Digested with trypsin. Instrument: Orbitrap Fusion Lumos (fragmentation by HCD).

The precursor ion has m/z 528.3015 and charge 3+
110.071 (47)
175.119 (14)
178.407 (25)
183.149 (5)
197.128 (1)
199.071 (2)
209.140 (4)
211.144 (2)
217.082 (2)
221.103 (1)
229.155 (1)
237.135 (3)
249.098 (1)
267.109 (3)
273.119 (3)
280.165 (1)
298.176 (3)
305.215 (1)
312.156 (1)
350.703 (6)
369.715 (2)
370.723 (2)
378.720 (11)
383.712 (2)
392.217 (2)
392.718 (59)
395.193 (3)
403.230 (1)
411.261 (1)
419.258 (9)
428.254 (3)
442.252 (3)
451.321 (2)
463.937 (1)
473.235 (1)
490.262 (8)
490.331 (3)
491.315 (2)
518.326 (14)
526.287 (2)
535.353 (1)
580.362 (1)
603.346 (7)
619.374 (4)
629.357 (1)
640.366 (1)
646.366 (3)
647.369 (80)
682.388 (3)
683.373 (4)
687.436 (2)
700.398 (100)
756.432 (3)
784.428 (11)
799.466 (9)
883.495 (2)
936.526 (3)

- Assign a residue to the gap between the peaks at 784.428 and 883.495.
  Gap of 99.067 observed, consistent with residue mass 99.068 for valine (V).

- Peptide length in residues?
  A total of 11 residues.

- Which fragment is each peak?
  - imm H, 110.071
- y1, 175.119
- int PL-28, 183.149
- int VP, 197.128
- int HV-28, 209.140
- int PL, 211.144
- int HV, 237.135
- int EH-18, 249.098
- int EH, 267.109
- y2-17, 273.119
- int PLS-18, 280.165
- int PLS, 298.176
- whole tag, 305.215
- y6^2, 350.703
- b4-18^2, 383.712
- b4^2, 392.718
- y3, 403.230
- int PLSL, 411.261
- b1, 419.258
- b5^2, 442.252
- y4-17, 473.235
- y4, 490.262
- a2, 490.331
- b2, 518.326
- int PLSLD, 526.287
- y5, 603.346
- a3, 619.374
- b3-18, 629.357
- b3, 647.369
- y6-18, 682.388
- y6-17, 683.373
- y6, 700.398
- a4, 756.432
- b4, 784.428
- y7, 799.466
- b5, 883.495
- y8, 936.526

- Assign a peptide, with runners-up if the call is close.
  [TMTpro]-NVEHVPLSLDR - confident

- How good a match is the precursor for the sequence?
  Against the calculated m/z of 528.3006, the error is +1.7 ppm.

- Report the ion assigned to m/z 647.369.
  The ion b3 accounts for m/z 647.369: the first 3 residues (NVE), charge 1+.

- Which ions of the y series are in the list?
  y1, y3, y4, y5, y6, y7 and y8.

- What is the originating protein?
  Proteasome subunit beta type-1 (PSMB1, P20618), residues 188 to 198.